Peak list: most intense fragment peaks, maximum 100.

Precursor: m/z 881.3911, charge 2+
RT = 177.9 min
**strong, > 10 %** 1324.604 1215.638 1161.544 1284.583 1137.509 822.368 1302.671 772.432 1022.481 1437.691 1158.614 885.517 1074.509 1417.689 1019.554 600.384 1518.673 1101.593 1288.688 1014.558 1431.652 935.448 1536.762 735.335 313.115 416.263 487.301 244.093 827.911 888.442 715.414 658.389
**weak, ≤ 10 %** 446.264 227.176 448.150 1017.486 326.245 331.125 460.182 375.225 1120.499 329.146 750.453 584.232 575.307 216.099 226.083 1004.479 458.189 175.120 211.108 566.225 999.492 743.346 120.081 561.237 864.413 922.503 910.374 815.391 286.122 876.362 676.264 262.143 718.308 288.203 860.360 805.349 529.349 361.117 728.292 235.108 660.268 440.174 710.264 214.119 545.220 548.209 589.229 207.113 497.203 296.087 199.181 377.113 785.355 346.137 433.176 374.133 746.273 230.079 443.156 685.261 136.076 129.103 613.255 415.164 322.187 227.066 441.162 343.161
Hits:
#1 NESFFDSISC(cam)EALDK, near certain, 99%
Mods: carbamidomethylation on C10
Formula: C75H112N18O29S
Monoisotopic mass: 1760.7563 Da
Error: +6.4 ppm
Backbone bonds with an ion: 12 of 14
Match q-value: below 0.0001
Source protein: FFD and TFG box motifs protein (BN1205_016880, B9PHG6)
Protein positions: 414-428
Organism: Toxoplasma gondii
Fragment annotation: 120.081 -> imm. F | 129.103 -> y1-H2O | 216.099 -> a2 | 226.083 -> b2-H2O | 227.066 -> b2-NH3 | 244.093 -> b2 | 262.143 -> y2 | 313.115 -> b3-H2O | 331.125 -> b3 | 361.117 -> internal-C(cam)EA | 375.225 -> y3 | 377.113 -> internal-SC(cam)E | 446.264 -> y4 | 448.150 -> internal-SC(cam)EA | 460.182 -> b4-H2O | 497.203 -> internal-SFFD | 575.307 -> y5 | 718.308 -> y6-NH3 | 735.335 -> y6 | 805.349 -> y7-NH3 | 822.368 -> y7 | 935.448 -> y8 | 1004.479 -> y9-H2O | 1022.481 -> y9 | 1120.499 -> y10-NH3 | 1137.509 -> y10 | 1284.583 -> y11 | 1431.652 -> y12 | 1518.673 -> y13

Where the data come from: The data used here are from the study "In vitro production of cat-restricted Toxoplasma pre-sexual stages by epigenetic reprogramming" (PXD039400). Species listed for the study: Homo sapiens and Toxoplasma gondii RH. Sample details: strain: RH AP2XII-1 mAID / AP2XI-2 mAID; material: infected human foreskin fibroblast cells; genotype: AP2XII-1 and AP2XI-2 conditional double knockdown (auxin-inducible degron); treatment: indole-3-acetic acid (AP2 depletion); time: 48 h; medium: DMEM with 10% fetal bovine serum. Proteolytic enzyme: trypsin. Mass spectrometer used: Q Exactive HF.